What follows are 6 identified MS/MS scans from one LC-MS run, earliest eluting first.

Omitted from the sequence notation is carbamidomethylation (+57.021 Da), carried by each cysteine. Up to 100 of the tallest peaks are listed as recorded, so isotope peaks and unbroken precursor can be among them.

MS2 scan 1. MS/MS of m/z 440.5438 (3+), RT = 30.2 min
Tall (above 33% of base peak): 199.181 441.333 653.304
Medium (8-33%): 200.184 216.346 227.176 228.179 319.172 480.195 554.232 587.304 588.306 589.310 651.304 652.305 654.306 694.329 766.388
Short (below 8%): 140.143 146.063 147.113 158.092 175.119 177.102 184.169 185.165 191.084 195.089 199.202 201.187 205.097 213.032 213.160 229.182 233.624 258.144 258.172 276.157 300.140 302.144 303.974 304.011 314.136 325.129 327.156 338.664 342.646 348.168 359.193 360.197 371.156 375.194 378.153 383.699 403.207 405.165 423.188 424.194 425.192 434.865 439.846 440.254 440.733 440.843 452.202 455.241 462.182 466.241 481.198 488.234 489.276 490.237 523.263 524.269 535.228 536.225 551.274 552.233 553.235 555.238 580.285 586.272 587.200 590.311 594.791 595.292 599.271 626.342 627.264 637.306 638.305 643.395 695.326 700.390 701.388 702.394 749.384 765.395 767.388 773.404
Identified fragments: y1-NH3 at 158.092, y1 at 175.119, a2 at 191.084, precursor-NH3(3+) at 434.865, y5 at 489.276, y10(2+) at 551.274, y11-NH3(2+) at 586.272, y11(2+) at 594.791, y11(2+) M+1 at 595.292, y6 at 626.342, y7 at 773.404
Call: MSAEQFHAAATR (confidence 0.90)
Mass error: +0.6 ppm | Matched intensity: 3%
Probable co-eluting peptide: HGGGGGGFGGGGFGSR (3+, m/z 440.87): b2 at 195.089, y3 at 319.172, y4 at 466.241, b7 at 480.195, y5 at 523.263, y6 at 580.285, b8 at 627.264, y7 at 637.306, y8 at 694.329

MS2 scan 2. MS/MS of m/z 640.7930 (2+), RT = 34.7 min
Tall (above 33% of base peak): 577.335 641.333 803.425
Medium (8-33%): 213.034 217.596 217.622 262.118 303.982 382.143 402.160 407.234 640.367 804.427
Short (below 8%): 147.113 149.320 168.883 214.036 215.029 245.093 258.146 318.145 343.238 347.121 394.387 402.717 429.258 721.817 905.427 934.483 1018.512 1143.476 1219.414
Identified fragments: b4 at 347.121, y5 at 577.335, y7 at 803.425, y7 M+1 at 804.427, y8 at 934.483
Call: GSSDMPETITSR (confidence 0.90)
Mass error: +0.0 ppm | Matched intensity: 29%

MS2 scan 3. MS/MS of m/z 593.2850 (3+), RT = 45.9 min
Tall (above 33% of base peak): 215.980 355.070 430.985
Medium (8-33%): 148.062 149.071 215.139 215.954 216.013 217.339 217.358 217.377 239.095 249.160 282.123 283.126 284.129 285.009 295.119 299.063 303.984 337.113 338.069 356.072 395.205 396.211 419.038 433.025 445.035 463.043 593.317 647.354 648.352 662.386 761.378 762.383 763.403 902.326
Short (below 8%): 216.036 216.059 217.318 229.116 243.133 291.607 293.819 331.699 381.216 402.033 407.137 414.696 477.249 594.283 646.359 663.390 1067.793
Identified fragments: y6(2+) at 331.699, b5(2+) at 337.113, y3 at 381.216, b7-H2O(2+) at 407.137, y6 at 662.386, y6 M+1 at 663.390, b8 at 902.326
Call: HNNCM[+15.9949]ASALTPAIYAK (confidence 0.90)
Mass error: +2.5 ppm | Matched intensity: 9%

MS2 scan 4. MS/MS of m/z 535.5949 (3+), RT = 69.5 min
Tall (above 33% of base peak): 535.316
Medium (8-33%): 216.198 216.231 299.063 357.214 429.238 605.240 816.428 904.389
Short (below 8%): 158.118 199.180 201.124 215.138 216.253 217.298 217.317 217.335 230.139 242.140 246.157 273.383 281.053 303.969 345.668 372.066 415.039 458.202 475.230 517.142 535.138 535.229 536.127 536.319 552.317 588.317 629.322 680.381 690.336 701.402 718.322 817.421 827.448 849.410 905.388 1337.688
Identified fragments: y2 at 246.157, b4 at 458.202, y4 at 475.230, y5 at 588.317, b5 at 605.240, y6 at 701.402, b6 at 718.322, y7 at 816.428, b8 at 904.389, b8 M+1 at 905.388
Call: ARDDM[+15.9949]IADLLNDAR (confidence 0.99)
Mass error: +0.3 ppm | Matched intensity: 18%

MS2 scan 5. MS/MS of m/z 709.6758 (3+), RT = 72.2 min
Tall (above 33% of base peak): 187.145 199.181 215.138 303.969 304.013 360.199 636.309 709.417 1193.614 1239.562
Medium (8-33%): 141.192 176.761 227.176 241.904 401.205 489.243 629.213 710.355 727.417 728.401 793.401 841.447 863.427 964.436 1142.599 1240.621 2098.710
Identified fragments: a2 at 187.145, b2 at 215.138, y3 at 360.199, y4 at 489.243, y5 at 636.309, y7 at 863.427, y11 at 1239.562
Call: TISASTQAQGGDFNLFEGQR (confidence 0.90)
Mass error: +1.3 ppm | Matched intensity: 32%

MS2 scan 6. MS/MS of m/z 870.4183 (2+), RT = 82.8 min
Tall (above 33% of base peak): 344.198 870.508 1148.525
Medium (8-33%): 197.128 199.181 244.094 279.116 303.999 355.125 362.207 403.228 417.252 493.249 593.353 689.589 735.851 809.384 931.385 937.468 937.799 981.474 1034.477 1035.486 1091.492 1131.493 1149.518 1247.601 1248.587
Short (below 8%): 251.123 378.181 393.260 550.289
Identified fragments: b2-H2O at 197.128, internal FM-CO at 251.123, internal FM at 279.116, b3-H2O at 344.198, b3 at 362.207, y4 at 403.228, b4 at 493.249, y5 at 550.289, y9 at 1034.477, y9 M+1 at 1035.486, y10 at 1091.492, y11-NH3 at 1131.493, y11 at 1148.525, y12 at 1247.601
Call: LTFMVGGPEEEFNAAK (confidence 0.90)
Mass error: -0.9 ppm | Matched intensity: 56%

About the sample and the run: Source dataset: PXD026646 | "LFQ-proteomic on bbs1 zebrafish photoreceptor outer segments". The origin of the sample is Danio rerio. Study of the role of Bbs1/BBSome in zebrafish photoreceptor outer segment protein composition. Outer segments were mechanically isolated and sucrose-gradient enriched from adult (5 month) zygotic bbs1 mutants and wild-type sibling controls (4 pooled samples each) and analysed by label-free quantitative proteomics. Recorded for this sample: material: photoreceptor outer segments (retina); genotype: bbs1 knockout; time: adult, 5 months; extract: sucrose gradient enriched outer segments. The proteins were cleaved with trypsin. The mass spectrometer used was Q Exactive HF, with HCD as the fragmentation method.